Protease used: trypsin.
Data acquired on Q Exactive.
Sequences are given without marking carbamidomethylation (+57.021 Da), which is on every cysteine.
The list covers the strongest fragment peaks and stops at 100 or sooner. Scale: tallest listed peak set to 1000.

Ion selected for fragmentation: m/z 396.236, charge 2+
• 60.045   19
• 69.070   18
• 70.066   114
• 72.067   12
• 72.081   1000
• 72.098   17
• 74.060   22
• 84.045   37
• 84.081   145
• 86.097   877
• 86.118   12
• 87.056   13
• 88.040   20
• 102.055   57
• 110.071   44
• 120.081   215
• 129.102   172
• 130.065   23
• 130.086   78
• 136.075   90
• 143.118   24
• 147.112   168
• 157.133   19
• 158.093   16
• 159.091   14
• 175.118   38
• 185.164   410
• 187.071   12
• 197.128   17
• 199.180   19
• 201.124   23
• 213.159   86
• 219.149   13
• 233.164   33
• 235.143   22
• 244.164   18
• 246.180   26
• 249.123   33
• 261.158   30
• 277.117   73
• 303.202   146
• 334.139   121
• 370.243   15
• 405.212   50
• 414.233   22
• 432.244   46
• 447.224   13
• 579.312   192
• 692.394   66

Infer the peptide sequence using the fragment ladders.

For the precursor at m/z 396.236 in charge state 2+, the neutral mass is 790.457 Da.

y ladder (C-terminus first), start = water + proton (19.018):
y1 147.112: +128.094 = K
y2 246.180: +99.068 = V
y3 303.202: +57.022 = G
y4 432.244: +129.042 = E
y5 579.312: +147.068 = F
y6 692.394: +113.082 = L/I
What remains between the final y ion and the whole peptide (MH+)? 99.07 = V

Record: peptide VLFEGVK, matched; mass 790.459 Da, calculated. The masses do not tell L from I, so that choice is not read from the ladders.

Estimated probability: 0.99
Fragment assignments:
mz,ion
72.081,imm V
84.045,imm E-H2O
84.081,imm K-NH3
86.097,imm L/I
102.055,imm E
120.081,imm F
129.102,y1-H2O
130.086,y1-NH3
147.112,y1
185.164,a2
187.071,EG internal
213.159,b2
233.164,LF-CO internal
246.180,y2
249.123,FE-CO internal
261.158,LF internal
277.117,FE internal
303.202,y3
334.139,FEG internal
414.233,y4-H2O
432.244,y4
447.224,LFEG internal
579.312,y5
692.394,y6